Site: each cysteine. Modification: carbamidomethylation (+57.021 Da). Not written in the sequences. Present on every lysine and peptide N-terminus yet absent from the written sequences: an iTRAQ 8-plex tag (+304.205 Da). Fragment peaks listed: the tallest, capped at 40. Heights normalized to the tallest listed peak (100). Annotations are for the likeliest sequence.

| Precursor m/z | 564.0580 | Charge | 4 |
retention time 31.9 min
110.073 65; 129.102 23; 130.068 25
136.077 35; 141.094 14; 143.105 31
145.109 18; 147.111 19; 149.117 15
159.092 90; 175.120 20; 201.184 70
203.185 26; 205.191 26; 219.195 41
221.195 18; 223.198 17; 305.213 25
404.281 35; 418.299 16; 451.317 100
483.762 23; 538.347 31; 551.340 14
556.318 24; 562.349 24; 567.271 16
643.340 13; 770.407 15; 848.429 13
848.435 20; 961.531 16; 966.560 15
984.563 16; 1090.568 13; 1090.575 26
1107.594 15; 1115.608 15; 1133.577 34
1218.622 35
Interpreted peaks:
- y1 +K, 451.32
- b1 +V, 404.28
- b2 +F, 551.34
- b8++, 567.27
- y2-NH3, 562.35
- immonium H, 110.07
- immonium W, 159.09
- whole tag, 305.21
Shortlist: {"VFHGADSDIEWLQK": 0.90}
Modifications: only the fixed ones | Calculated mass: 2252.2051 Da | Precursor mass error: -1.0 ppm | Matched intensity: 33% | Bonds covered: 4 of 13 | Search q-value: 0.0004 | Protein match: HRDC domain-containing protein (EXOSC10, A0ABI8AKH4) | Taxon: Felis catus | Order not shown by the fragments: H3-D8, I9-Q13

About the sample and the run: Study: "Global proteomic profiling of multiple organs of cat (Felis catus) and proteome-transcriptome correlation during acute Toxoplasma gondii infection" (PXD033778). Sample species: Felis catus. Conditions of this sample: time: 7 days post-infection. Digest: trypsin. Acquired on TripleTOF 5600.